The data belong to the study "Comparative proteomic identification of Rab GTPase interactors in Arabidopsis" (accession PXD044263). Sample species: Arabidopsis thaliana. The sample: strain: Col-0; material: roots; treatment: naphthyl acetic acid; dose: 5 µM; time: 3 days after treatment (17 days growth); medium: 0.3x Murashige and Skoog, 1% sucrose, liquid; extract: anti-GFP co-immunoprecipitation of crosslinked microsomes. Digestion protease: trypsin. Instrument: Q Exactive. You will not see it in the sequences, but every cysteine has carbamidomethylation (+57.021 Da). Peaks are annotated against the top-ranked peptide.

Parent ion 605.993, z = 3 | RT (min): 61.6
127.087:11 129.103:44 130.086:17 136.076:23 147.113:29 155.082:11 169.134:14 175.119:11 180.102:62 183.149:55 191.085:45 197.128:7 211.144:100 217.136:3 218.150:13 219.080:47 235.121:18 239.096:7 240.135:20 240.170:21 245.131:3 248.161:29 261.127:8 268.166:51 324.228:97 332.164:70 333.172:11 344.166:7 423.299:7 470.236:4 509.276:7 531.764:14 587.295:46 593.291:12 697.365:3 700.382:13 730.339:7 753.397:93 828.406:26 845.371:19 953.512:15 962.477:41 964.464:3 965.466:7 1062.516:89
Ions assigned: 129.10 y1-H2O+ | 130.09 y1-NH3+ | 147.11 y1+ | 155.08 b2-CH4SO+ | 191.09 a2+ | 218.15 y2+ | 219.08 b2+ | 268.17 b3-CH4SO+ | 324.23 internal IPL | 332.16 b3+ | 423.30 internal PLLV | 470.24 y4+ | 531.76 y9++ | 593.29 internal PHMNL | 697.37 y6+ | 828.41 y7+ | 965.47 y8+ | 1062.52 y9+
First choice: M[Oxidation]AIPLLVPHMNLHDAK (0.99)
Elemental formula: C81H134N22O21S2
Theoretical neutral mass: 1814.9535 Da
Explained intensity: 47%
Bonds covered: 9 of 15
Neutral mass: 1814.957 Da
Residues the ladder does not order: M1-A2, P4-V7, N11-L12, H13-D14